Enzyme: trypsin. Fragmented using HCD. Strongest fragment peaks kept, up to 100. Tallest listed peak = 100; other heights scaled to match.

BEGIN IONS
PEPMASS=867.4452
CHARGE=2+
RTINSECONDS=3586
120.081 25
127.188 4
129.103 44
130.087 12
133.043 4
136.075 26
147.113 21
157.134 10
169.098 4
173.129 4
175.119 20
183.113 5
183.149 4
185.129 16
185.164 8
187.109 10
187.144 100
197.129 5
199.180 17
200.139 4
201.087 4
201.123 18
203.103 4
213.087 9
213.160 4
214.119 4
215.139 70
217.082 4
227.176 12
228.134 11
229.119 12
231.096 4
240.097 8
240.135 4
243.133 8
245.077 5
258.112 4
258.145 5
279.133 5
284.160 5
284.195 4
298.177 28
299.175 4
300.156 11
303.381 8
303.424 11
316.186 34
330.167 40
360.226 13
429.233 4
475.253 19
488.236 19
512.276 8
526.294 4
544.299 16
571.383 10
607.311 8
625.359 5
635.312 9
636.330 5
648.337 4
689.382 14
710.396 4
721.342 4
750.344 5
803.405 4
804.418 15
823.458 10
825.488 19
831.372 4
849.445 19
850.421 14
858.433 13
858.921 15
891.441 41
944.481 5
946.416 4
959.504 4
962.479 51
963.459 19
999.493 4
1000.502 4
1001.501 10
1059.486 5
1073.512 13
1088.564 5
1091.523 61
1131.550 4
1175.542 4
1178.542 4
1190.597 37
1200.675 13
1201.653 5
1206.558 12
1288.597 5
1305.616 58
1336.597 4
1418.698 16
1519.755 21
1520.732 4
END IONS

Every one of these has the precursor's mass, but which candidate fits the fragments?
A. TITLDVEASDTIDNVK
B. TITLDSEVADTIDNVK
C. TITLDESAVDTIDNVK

Choose A, TITLDVEASDTIDNVK.

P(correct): 0.99
Peak identities: y1 = 147.11, y3 = 360.23, y4 = 475.25, y6 = 689.38, y7 = 804.42, y8 = 891.44, y9 = 962.48, y10 = 1091.52, y11 = 1190.60, y12 = 1305.62, y13 = 1418.70, y14 = 1519.76, b2 = 215.14, b3 = 316.19, b5 = 544.30, y1-H2O = 129.10, y1-NH3 = 130.09, y9-H2O = 944.48, y10-H2O = 1073.51, y12-NH3 = 1288.60, b2-H2O = 197.13, b3-H2O = 298.18, b5-H2O = 526.29, b6-H2O = 625.36, a2 = 187.14, precursor-H2O(2+) = 858.43, precursor-NH3(2+) = 858.92, internal EA = 201.09, internal LD-CO = 201.12, internal NV = 214.12, internal DT = 217.08, internal LD = 229.12, internal VEA = 300.16, internal TLD = 330.17, internal TLDV = 429.23